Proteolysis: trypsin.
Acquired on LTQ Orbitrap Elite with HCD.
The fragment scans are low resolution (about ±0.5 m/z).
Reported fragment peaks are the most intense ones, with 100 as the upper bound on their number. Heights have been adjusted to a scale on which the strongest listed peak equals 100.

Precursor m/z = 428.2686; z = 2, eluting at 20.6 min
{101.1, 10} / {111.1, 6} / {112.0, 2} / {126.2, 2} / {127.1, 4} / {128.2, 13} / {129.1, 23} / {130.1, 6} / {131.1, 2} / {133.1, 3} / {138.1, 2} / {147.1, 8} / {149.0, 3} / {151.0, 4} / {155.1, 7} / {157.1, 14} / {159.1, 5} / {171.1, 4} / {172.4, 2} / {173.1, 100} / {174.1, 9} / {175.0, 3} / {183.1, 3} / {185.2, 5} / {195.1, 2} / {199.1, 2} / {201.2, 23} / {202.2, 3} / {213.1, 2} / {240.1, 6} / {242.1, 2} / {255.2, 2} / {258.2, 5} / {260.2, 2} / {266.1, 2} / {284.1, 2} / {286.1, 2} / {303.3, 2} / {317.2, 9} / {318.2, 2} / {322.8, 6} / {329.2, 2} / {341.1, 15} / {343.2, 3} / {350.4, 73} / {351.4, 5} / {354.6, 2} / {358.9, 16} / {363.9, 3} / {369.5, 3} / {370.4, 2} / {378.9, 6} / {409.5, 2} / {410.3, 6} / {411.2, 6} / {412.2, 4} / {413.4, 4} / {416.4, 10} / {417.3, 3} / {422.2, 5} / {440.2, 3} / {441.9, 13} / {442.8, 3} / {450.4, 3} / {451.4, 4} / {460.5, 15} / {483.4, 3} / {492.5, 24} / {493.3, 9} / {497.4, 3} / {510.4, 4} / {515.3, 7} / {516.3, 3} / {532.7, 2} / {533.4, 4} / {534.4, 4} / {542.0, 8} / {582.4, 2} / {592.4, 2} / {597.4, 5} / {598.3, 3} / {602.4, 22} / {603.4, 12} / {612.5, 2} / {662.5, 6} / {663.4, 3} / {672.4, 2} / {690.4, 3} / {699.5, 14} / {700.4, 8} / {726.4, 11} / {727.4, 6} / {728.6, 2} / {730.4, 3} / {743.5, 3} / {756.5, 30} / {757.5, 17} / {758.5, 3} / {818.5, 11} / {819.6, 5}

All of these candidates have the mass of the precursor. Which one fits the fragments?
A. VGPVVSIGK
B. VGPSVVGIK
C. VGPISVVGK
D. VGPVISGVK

Which one? B, VGPSVVGIK. Count the b and y ions that match: 9 for A, 14 for B, 9 for C and 8 for D.

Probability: 0.99
What each peak is: 129.1: a2 or y1-18 | 147.1: y1 | 157.1: b2 | 242.1: y2-18 | 260.2: y2 | 317.2: y3 | 350.4: y7(2+) | 416.4: y4 | 417.3: y4 iso1 | 422.2: b5-18 | 440.2: b5 | 515.3: y5 | 602.4: y6 | 603.4: y6 iso1 | 699.5: y7 | 700.4: y7 iso1 | 756.5: y8 | 757.5: y8 iso1